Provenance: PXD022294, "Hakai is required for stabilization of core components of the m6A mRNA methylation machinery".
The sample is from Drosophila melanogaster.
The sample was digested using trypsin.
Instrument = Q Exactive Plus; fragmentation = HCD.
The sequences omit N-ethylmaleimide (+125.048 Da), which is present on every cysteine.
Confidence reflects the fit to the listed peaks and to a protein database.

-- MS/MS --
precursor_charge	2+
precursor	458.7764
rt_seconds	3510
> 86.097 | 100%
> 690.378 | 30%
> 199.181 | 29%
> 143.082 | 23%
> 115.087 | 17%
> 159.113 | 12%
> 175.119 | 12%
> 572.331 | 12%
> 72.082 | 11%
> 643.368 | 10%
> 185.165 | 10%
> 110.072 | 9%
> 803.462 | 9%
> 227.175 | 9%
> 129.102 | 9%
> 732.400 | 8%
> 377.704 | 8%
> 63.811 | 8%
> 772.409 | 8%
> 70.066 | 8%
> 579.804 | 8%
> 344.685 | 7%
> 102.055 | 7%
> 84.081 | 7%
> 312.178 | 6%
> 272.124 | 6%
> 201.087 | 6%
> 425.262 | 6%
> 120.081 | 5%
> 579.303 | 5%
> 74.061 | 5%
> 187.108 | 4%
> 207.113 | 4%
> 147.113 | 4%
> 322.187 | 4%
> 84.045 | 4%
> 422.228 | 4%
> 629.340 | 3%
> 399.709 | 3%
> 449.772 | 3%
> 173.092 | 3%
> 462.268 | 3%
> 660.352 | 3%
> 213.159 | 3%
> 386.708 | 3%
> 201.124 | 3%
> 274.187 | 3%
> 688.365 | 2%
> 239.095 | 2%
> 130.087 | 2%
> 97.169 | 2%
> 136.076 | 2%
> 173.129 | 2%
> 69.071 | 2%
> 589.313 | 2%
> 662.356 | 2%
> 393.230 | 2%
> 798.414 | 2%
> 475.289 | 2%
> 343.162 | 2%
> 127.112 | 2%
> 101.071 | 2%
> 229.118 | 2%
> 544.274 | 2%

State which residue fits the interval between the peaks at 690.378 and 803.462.
Observed difference: 113.084. Matching residue: leucine or isoleucine (L/I). Residue mass: 113.084.

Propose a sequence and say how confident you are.
1. ILSQNTLK (probable, 95%)

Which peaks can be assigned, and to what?
y1 +K 147.11; y4 +NTL 475.29; y6 +SQ 690.38; y7 +L 803.46; b2 +IL 227.18; y1-H2O 129.10; y1-NH3 130.09; y7-H2O++ 393.23; a2 199.18; p-H2O++ 449.77; Imm-T 74.06; Imm-Q-NH3 84.05; Imm-K-NH3 84.08; Imm-L/I 86.10; Imm-Q 101.07

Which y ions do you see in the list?
y1, y4, y6 and y7.

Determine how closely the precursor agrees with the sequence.
The error is -0.7 ppm relative to the theoretical m/z of 458.7767.